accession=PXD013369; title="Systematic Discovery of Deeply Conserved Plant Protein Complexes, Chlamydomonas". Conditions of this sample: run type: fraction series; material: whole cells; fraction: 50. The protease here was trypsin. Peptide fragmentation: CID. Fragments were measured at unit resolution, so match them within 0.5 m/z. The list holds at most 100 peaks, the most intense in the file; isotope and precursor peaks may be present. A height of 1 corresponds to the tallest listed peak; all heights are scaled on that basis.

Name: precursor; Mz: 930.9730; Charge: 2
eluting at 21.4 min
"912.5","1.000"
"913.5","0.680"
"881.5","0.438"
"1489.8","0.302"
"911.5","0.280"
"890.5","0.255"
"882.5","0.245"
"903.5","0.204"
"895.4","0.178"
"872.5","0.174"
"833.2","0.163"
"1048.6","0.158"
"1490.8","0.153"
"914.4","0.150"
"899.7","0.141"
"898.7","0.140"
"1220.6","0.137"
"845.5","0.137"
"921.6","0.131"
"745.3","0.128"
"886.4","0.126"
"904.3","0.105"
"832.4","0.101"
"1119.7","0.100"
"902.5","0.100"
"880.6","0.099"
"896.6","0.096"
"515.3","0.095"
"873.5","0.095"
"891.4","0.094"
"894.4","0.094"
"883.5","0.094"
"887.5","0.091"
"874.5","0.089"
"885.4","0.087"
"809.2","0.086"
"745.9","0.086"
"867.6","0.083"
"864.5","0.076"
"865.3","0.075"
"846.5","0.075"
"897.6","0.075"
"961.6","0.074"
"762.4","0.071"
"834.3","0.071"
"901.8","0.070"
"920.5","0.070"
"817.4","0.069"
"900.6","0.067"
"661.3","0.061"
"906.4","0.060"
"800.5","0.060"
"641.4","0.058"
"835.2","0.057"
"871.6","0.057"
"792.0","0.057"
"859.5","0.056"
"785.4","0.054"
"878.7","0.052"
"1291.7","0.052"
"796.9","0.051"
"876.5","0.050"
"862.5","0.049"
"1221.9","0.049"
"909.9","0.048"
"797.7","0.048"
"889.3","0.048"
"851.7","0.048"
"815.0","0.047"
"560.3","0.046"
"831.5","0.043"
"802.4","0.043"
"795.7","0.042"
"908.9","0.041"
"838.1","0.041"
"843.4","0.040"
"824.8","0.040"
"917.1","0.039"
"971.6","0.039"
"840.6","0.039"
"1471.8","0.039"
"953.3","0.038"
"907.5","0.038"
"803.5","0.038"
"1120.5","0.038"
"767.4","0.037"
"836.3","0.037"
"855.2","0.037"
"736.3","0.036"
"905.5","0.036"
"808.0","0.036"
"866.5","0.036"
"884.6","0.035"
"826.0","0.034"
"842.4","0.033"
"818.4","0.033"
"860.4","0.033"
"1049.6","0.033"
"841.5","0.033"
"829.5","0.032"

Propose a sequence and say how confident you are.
{"TAAQPTATASAGATTSAVQR": "99%"}

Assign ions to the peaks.
  560.3 y5
  641.4 b7
  661.3 y6
  745.3 y16^2 or y7-NH3
  762.4 y7
  785.4 a9
  872.5 y9-H2O or a10
  880.6 y19^2
  890.5 y9
  891.4 y9 M+1
  961.6 y10
  971.6 b11
  1048.6 y11
  1049.6 y11 M+1
  1119.7 y12
  1120.5 y12 M+1
  1220.6 y13
  1291.7 y14
  1471.8 y16-H2O
  1489.8 y16
  1490.8 y16 M+1

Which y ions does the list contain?
y5, y6, y7, y9, y10, y11, y12, y13, y14, y16 and y19.

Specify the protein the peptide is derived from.
Uncharacterized protein (CHLRE_03g171850v5, A0A2K3DX49), residues 2411 to 2430.